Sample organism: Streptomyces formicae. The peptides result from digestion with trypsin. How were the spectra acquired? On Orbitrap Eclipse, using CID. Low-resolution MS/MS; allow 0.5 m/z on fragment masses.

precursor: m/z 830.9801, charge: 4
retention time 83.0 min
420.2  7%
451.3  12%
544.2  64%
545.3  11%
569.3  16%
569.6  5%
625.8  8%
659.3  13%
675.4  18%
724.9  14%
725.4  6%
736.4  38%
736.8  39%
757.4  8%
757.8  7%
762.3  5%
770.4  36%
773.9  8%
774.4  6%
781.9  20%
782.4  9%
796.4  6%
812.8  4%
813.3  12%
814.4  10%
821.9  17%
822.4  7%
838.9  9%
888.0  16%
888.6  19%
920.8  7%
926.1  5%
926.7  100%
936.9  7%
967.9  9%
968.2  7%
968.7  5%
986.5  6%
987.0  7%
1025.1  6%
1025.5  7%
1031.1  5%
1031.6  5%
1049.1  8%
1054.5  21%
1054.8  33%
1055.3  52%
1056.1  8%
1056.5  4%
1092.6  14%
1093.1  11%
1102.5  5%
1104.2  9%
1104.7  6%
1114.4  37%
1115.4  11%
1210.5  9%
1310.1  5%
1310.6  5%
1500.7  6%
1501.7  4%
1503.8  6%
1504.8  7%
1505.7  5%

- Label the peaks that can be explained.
  y(5) at 544.2, y(6) at 659.3, y(7) at 774.4, y(11) at 1114.4, y(12)²⁺ at 773.9, y(15)²⁺ at 936.9, y(16)²⁺ at 986.5, y(18)²⁺ at 1092.6, y(22)³⁺ at 967.9, b(1) at 420.2, b(5)²⁺ at 569.3, b(6)²⁺ at 625.8, b(7)²⁺ at 675.4, b(8)²⁺ at 724.9, b(9)²⁺ at 781.9, b(10)²⁺ at 838.9, b(11)²⁺ at 888.0, b(12)²⁺ at 1104.2, b(12)³⁺ at 736.8, b(18)³⁺ at 926.7, y(7)-NH3 at 757.4, y(5) M+1 at 545.3, y(11) M+1 at 1115.4

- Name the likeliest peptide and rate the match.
  [TMTpro]-DGK[TMTpro]LDLVVNIVK[TMTpro]PSGVDDPNSAR
Probability correct: 0.99

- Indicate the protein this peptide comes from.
  VCBS repeat-containing protein (KY5_8032c, A0A291QMH7), residues 120 to 142.